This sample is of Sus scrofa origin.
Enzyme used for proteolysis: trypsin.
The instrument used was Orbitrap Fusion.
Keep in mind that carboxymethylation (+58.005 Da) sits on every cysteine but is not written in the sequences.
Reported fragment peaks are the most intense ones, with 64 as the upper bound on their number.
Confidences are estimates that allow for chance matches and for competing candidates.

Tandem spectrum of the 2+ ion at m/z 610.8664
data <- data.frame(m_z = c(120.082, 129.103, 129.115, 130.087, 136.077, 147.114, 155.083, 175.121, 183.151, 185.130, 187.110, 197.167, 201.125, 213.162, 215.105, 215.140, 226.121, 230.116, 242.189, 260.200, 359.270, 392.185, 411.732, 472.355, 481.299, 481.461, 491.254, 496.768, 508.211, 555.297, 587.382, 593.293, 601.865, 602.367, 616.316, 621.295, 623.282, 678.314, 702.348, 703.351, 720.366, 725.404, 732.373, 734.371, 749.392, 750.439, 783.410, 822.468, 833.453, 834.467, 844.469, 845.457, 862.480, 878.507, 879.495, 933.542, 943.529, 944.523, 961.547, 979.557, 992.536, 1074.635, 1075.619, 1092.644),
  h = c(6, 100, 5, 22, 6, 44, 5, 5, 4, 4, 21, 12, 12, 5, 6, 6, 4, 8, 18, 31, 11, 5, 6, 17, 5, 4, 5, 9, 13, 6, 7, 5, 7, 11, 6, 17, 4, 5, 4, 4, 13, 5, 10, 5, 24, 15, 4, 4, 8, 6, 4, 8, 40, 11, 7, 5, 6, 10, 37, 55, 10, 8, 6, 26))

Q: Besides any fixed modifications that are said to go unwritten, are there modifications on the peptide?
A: None to report.

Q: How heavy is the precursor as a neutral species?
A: Take the m/z, subtract 1.00728, multiply what remains by 2, and you get 1219.718 Da.

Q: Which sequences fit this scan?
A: KLTQYDIVIK
Confidence: confident

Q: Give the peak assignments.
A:
y1: 147.114
y2: 260.200
y3: 359.270
y4: 472.355
y5: 587.382
y7: 878.507
y8: 979.557
y9: 1092.644
b2: 242.189
b6: 749.392
b7: 862.480
b8: 961.547
b9: 1074.635
y1-H2O: 129.103
y1-NH3: 130.087
y9-NH3: 1075.619
b7-H2O: 844.469
b7-NH3: 845.457
b8-H2O: 943.529
b8-NH3: 944.523
precursor-H2O++: 601.865
internal IV: 213.162
internal LT: 215.140
internal TQ: 230.116
internal YDI: 392.185
internal YDIV: 491.254
internal TQYD: 508.211
immonium Y: 136.077

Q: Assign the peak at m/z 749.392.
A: At m/z 749.392 the ion is b6, which denotes the first 6 residues (KLTQYD), charge 1+.

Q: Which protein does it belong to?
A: Inter-alpha-trypsin inhibitor heavy chain H1 (ITIH1, Q29052), residues 163 to 172 (not unique: other genes encoding it, 19).

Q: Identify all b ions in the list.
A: b2, b6, b7, b8 and b9.